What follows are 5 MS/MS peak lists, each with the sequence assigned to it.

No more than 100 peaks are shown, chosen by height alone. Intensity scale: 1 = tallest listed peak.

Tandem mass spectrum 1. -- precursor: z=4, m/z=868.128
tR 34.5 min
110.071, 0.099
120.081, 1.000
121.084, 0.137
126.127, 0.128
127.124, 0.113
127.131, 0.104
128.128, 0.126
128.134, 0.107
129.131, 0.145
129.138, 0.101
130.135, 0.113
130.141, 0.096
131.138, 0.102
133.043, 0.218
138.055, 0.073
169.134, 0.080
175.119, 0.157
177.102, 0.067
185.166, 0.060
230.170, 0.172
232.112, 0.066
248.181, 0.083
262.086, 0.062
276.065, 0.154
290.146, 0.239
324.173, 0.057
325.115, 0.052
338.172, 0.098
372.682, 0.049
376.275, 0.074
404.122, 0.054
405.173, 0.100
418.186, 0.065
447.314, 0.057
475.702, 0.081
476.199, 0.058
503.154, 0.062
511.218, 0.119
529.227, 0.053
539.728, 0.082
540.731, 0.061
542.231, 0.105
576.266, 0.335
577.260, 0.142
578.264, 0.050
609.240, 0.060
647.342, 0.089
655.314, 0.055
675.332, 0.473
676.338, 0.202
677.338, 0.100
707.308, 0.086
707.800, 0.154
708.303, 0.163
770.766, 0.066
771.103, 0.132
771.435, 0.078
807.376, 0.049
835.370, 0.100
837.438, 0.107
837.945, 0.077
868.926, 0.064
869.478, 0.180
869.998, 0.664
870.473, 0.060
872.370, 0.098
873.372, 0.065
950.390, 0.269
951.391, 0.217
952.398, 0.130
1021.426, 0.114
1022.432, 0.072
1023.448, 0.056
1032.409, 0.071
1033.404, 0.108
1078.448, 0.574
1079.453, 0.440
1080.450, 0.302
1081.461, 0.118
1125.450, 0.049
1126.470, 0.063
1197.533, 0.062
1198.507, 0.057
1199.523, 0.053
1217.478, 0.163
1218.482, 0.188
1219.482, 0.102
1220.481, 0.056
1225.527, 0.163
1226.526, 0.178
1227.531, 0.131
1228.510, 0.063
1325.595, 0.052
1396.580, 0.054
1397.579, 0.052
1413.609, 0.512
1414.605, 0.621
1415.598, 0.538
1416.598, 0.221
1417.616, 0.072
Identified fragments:
ion	m/z
y_1 +R	175.12
y_2 +D	290.15
y_3 +D	405.17
y_4 +H	542.23
y_5 +L	655.31
y_7 +GC[Carbamidomethyl]	872.37
y_8 +C[Carbamidomethyl]	1032.41
y_10 +GQ	1217.48
y_10^2	609.24
y_12 +PV	1413.61
y_12^2	707.31
b_3 +[TMT6plex]-EGC[Carbamidomethyl]	576.27
b_4 +V	675.33
b_5 +C[Carbamidomethyl]	835.37
b_6 +D	950.39
b_7 +A	1021.43
b_8 +G	1078.45
b_9 +F	1225.53
y_12-17	1396.58
a_4	647.34
int(TC[Carbamidomethyl])	262.09
int(C[Carbamidomethyl]D)	276.07
int(C[Carbamidomethyl]DAG)	404.12
immonium H	110.07
immonium F	120.08
immonium C(cam)	133.04
intact tag	230.17
reporter	126.13
reporter	127.12
reporter	127.13
reporter	128.13
reporter	128.13
reporter	129.13
reporter	129.14
reporter	130.14
reporter	130.14
reporter	131.14
immonium F M+1	121.08
b_4 M+1	676.34
b_4 M+2	677.34
y_7 M+1	873.37
b_6 M+1	951.39
b_6 M+2	952.40
b_7 M+1	1022.43
b_8 M+1	1079.45
b_8 M+2	1080.45
b_8 M+3	1081.46
y_10 M+1	1218.48
y_10 M+2	1219.48
y_10 M+3	1220.48
b_9 M+1	1226.53
b_9 M+2	1227.53
y_12-17 M+1	1397.58
y_12 M+1	1414.61
y_12 M+2	1415.60
y_12 M+3	1416.60
First choice: [TMT6plex]-EGC[Carbamidomethyl]VC[Carbamidomethyl]DAGFVLSGDTC[Carbamidomethyl]VPVGQC[Carbamidomethyl]GC[Carbamidomethyl]LHDDR
Reliability: high, 99%
Modifications: a TMT 6/10/11-plex tag on the N-terminus, carbamidomethylation on C3, carbamidomethylation on C5, carbamidomethylation on C16, carbamidomethylation on C22 and carbamidomethylation on C24
Monoisotopic mass: 3468.4828 Da
Protein's organism: Homo sapiens
Neutral mass: 3468.483 Da

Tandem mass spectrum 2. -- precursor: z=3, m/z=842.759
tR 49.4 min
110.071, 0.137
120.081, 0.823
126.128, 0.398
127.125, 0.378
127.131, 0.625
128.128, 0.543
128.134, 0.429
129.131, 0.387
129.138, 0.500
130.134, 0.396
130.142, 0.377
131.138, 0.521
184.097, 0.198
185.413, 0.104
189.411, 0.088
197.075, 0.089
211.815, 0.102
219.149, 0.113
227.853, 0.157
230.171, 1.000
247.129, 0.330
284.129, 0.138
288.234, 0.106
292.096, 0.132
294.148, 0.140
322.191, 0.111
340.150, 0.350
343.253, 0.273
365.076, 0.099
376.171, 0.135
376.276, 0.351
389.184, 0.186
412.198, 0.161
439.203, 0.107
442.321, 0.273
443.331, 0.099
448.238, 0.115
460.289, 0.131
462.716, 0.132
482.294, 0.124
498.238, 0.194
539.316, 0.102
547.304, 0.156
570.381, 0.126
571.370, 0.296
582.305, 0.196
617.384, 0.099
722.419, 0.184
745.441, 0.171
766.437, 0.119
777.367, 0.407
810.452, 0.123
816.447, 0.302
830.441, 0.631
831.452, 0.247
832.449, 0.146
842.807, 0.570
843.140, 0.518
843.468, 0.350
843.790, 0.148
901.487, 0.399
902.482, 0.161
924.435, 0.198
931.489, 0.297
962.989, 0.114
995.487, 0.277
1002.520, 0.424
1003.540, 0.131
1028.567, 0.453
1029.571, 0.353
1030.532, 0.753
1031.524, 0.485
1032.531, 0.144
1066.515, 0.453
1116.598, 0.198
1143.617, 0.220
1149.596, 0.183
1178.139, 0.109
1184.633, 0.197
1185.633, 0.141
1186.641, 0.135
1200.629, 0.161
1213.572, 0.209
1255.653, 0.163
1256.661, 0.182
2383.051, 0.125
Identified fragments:
ion	m/z
y_2 +FR	322.19
y_4 +M[Oxidation]L	582.31
b_1 +[TMT6plex]-I	343.25
b_2 +V	442.32
b_3 +E	571.37
b_6 +GSD	830.44
b_7 +A	901.49
b_8 +E	1030.53
b_9 +I	1143.62
b_10 +G	1200.63
y_6-64	745.44
y_8-64	1028.57
int(GM[Oxidation]S)	292.10
int(PWQ)	412.20
immonium F	120.08
intact tag	230.17
reporter	126.13
reporter	127.13
reporter	127.13
reporter	128.13
reporter	128.13
reporter	129.13
reporter	129.14
reporter	130.13
reporter	130.14
reporter	131.14
b_6 M+1	831.45
b_6 M+2	832.45
b_7 M+1	902.48
y_8-64 M+1	1029.57
First choice: [TMT6plex]-IVEGSDAEIGM[Oxidation]SPWQVM[Oxidation]LFR
Reliability: high, 99%
Modifications: a TMT 6/10/11-plex tag on the N-terminus, oxidation on M11 and oxidation on M17
Monoisotopic mass: 2525.2497 Da
Protein's organism: Homo sapiens
Neutral mass: 2525.255 Da

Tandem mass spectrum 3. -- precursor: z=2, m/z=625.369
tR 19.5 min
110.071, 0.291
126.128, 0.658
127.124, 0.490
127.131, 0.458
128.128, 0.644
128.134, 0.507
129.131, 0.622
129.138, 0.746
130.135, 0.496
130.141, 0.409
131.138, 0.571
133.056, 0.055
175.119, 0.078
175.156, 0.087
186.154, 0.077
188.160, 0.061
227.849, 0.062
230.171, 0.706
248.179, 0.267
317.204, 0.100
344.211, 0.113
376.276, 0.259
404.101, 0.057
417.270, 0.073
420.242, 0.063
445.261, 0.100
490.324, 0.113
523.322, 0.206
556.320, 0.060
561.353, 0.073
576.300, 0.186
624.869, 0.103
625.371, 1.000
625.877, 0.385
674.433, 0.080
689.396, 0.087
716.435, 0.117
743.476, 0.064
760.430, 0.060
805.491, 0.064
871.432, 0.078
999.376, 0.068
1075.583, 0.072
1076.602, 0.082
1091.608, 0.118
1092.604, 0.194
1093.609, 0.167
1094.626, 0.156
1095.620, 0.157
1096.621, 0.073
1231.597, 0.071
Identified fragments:
ion	m/z
y_1 +K[TMT6plex]	376.28
y_2 +N	490.32
y_3 +A	561.35
y_4 +L	674.43
y_5 +M	805.49
b_1 +[TMT6plex]-N	344.21
b_2 +T	445.26
b_3 +M	576.30
b_4 +L	689.40
b_5 +A	760.43
a_2	417.27
prec^2	625.37
intact tag	230.17
reporter	126.13
reporter	127.12
reporter	127.13
reporter	128.13
reporter	128.13
reporter	129.13
reporter	129.14
reporter	130.14
reporter	130.14
reporter	131.14
prec^2 M+1	625.88
First choice: [TMT6plex]-NTMLANK[TMT6plex]
Reliability: high, 99%
Modifications: a TMT 6/10/11-plex tag on the N-terminus and a TMT 6/10/11-plex tag on K7
Monoisotopic mass: 1248.7266 Da
Protein's organism: Homo sapiens
Neutral mass: 1248.723 Da

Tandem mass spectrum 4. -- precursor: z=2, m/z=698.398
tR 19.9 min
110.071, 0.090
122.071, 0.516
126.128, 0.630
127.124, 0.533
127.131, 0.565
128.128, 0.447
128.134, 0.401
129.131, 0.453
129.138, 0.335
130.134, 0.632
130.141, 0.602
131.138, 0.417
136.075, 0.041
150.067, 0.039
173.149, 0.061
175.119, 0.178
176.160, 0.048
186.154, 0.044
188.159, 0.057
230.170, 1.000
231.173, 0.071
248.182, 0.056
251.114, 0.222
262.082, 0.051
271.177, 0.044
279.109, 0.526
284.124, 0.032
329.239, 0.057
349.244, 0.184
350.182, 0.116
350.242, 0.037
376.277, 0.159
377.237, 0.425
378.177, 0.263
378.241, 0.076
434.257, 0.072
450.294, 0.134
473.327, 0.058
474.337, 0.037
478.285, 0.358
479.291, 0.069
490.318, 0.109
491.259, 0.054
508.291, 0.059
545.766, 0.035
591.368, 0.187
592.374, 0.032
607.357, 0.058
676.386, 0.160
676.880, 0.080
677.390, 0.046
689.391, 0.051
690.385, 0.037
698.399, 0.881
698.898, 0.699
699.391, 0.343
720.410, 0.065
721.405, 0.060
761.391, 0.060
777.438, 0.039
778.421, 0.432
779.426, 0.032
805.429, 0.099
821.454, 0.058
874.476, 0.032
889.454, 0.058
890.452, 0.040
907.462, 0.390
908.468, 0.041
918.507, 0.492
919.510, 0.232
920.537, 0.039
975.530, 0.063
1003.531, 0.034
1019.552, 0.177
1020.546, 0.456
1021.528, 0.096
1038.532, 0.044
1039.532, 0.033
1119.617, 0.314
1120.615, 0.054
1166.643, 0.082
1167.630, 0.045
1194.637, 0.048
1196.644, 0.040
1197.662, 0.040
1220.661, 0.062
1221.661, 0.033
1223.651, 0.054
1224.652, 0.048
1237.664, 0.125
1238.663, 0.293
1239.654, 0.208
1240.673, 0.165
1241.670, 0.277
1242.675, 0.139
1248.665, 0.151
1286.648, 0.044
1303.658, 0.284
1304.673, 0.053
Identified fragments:
ion	m/z
y_1 +K[TMT6plex]	376.28
y_2 +N	490.32
y_3 +T	591.37
y_4 +E	720.41
y_5 +T	821.45
y_6 +P	918.51
y_7 +T	1019.55
b_1 +[TMT6plex]-F	377.24
b_2 +T	478.29
b_4 +PT	676.39
b_5 +E	805.43
a_1	349.24
a_2	450.29
a_5	777.44
prec-18^2	689.39
prec^2	698.40
intact tag	230.17
reporter	126.13
reporter	127.12
reporter	127.13
reporter	128.13
reporter	128.13
reporter	129.13
reporter	129.14
reporter	130.13
reporter	130.14
reporter	131.14
intact tag M+1	231.17
b_1 M+1	378.24
b_2 M+1	479.29
y_3 M+1	592.37
b_4 M+1	677.39
prec^2 M+1	698.90
y_6 M+1	919.51
First choice: [TMT6plex]-FTPTETNK[TMT6plex]
Reliability: high, 99%
Modifications: a TMT 6/10/11-plex tag on the N-terminus and a TMT 6/10/11-plex tag on K8
Monoisotopic mass: 1394.7811 Da
Protein's organism: Homo sapiens
Neutral mass: 1394.781 Da

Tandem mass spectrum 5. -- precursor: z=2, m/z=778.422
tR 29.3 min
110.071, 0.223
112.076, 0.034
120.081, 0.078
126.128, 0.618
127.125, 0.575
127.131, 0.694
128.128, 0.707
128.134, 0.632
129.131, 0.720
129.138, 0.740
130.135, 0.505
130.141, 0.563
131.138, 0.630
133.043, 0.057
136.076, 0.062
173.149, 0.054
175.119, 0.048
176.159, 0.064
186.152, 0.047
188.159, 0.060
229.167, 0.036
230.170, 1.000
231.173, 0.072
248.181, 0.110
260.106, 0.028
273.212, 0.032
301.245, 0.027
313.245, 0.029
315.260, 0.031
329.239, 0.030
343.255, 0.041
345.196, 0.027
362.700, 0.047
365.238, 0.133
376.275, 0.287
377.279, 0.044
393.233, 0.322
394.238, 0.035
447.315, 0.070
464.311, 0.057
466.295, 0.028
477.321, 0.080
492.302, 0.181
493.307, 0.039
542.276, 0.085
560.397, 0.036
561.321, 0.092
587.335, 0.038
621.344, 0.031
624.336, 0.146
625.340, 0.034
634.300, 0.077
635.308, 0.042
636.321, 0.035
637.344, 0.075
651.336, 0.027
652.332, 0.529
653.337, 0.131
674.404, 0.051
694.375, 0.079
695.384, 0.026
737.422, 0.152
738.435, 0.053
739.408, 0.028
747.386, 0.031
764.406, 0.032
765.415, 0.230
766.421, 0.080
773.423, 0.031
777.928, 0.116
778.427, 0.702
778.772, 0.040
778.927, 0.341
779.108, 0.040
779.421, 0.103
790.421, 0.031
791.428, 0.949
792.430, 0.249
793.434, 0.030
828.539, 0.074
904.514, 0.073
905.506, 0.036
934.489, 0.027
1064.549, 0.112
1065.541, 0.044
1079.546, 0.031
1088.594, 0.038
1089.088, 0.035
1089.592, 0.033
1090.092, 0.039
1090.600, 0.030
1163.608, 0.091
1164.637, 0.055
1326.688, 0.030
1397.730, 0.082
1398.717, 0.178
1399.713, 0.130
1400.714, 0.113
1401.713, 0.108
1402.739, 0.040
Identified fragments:
ion	m/z
y_1 +K[TMT6plex]	376.28
y_2 +T	477.32
y_4 +GC[Carbamidomethyl]	694.38
y_5 +P	791.43
y_6 +I	904.51
y_7 +C[Carbamidomethyl]	1064.55
y_8 +V	1163.61
b_1 +[TMT6plex]-Y	393.23
b_2 +V	492.30
b_3 +C[Carbamidomethyl]	652.33
b_4 +I	765.42
y_5-18	773.42
a_1	365.24
a_2	464.31
a_3	624.34
a_4	737.42
prec^2	778.43
int(VC[Carbamidomethyl])	260.11
immonium C(cam)	133.04
immonium Y	136.08
intact tag	230.17
reporter	126.13
reporter	127.13
reporter	127.13
reporter	128.13
reporter	128.13
reporter	129.13
reporter	129.14
reporter	130.14
reporter	130.14
reporter	131.14
intact tag M+1	231.17
y_1 M+1	377.28
b_1 M+1	394.24
b_2 M+1	493.31
a_3 M+1	625.34
b_3 M+1	653.34
y_4 M+1	695.38
b_4 M+1	766.42
prec^2 M+1	778.93
y_5 M+1	792.43
y_5 M+2	793.43
First choice: [TMT6plex]-YVC[Carbamidomethyl]IPGC[Carbamidomethyl]TK[TMT6plex]
Reliability: high, 99%
Modifications: a TMT 6/10/11-plex tag on the N-terminus, carbamidomethylation on C3, carbamidomethylation on C7 and a TMT 6/10/11-plex tag on K9
Monoisotopic mass: 1554.8304 Da
Protein's organism: Homo sapiens
Neutral mass: 1554.829 Da

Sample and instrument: The specimen is from Homo sapiens. Recorded for this sample: material: vitreous humor. The protease used was trypsin. Instrument: Orbitrap Exploris 480, HCD.